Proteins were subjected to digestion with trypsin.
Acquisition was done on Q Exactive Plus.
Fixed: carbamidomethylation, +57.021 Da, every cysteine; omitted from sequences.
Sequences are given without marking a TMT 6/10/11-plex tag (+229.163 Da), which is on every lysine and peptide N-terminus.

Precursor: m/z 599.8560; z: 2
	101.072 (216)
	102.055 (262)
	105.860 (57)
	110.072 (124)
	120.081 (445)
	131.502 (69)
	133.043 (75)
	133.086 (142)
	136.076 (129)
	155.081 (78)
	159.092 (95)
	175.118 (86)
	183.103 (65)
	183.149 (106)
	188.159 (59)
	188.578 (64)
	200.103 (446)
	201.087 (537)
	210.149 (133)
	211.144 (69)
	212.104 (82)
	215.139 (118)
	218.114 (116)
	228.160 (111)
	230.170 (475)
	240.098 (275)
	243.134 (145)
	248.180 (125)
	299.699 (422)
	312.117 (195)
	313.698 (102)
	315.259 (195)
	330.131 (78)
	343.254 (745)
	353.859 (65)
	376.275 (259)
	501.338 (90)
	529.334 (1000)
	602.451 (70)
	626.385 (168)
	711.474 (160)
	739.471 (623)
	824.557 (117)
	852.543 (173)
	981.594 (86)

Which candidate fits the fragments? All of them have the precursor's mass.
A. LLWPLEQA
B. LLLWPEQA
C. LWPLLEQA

Candidate C.

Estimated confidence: high
Labelled peaks:
218.114  y2
343.254  b1
529.334  b2
626.385  b3
739.471  b4
852.543  b5
981.594  b6
200.103  y2-H2O
201.087  y2-NH3
330.131  y3-NH3
315.259  a1
501.338  a2
711.474  a4
824.557  a5
183.149  int PL-CO
211.144  int PL
215.139  int LE-CO
243.134  int LE
101.072  Imm-Q
102.055  Imm-E
159.092  Imm-W
230.170  tag ion